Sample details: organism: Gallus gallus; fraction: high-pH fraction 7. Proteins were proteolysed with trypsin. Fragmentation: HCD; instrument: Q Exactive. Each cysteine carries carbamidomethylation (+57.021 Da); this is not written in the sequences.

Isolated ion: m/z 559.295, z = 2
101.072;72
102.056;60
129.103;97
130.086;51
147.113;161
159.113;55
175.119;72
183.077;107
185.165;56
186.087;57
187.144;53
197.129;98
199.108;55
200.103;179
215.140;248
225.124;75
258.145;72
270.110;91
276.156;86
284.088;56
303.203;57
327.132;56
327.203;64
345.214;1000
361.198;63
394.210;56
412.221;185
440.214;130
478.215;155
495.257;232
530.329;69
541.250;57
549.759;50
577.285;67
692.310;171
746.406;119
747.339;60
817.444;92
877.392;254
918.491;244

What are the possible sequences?
AQTATDAGVGVK
Confidence: secure, 99%

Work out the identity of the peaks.
y1 147.113
y3 303.203
y6 530.329
y8 746.406
y9 817.444
y10 918.491
b2 200.103
y1-H2O 129.103
y1-NH3 130.086
b2-NH3 183.077
immonium Q 101.072
Further peaks fit a co-eluting peptide: ELGQDVSDEK (2+), giving y2 276.156, y4 478.215, y5 577.285, y6 692.310, y8 877.392